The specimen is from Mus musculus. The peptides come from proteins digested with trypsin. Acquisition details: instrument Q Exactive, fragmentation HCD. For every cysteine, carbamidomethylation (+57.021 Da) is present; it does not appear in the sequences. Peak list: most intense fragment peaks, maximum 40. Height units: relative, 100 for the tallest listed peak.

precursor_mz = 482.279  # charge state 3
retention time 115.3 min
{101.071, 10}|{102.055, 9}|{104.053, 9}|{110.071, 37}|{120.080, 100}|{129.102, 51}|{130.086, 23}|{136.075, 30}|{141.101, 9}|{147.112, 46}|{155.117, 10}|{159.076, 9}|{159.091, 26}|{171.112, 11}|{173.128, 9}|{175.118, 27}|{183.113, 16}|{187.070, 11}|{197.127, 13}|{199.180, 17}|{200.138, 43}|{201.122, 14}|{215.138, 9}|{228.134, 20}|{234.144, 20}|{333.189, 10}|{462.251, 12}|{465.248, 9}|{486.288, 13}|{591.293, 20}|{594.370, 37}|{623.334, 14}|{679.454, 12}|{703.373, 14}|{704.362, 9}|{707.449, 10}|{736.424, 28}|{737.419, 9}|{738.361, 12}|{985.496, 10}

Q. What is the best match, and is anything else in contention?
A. LLRPNIFEDISK (very strong)

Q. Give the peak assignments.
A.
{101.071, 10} n/a|{102.055, 9} immonium E|{104.053, 9} n/a|{110.071, 37} n/a|{120.080, 100} immonium F|{129.102, 51} y1-H2O|{130.086, 23} y1-NH3|{136.075, 30} n/a|{141.101, 9} n/a|{147.112, 46} y1|{155.117, 10} n/a|{159.076, 9} n/a|{159.091, 26} n/a|{171.112, 11} n/a|{173.128, 9} n/a|{175.118, 27} n/a|{183.113, 16} n/a|{187.070, 11} n/a|{197.127, 13} n/a|{199.180, 17} a2|{200.138, 43} n/a|{201.122, 14} n/a|{215.138, 9} n/a|{228.134, 20} n/a|{234.144, 20} y2|{333.189, 10} n/a|{462.251, 12} y4|{465.248, 9} n/a|{486.288, 13} n/a|{591.293, 20} y5|{594.370, 37} b5|{623.334, 14} n/a|{679.454, 12} a6|{703.373, 14} n/a|{704.362, 9} n/a|{707.449, 10} b6|{736.424, 28} n/a|{737.419, 9} n/a|{738.361, 12} y6|{985.496, 10} n/a

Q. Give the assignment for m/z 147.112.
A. m/z 147.112 is due to y1, that is, the last residue (K), charge 1+.

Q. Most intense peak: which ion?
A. The peak at m/z 120.080 is assigned to immonium F, which represents the immonium ion of phenylalanine.

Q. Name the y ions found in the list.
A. y1, y2, y4, y5 and y6.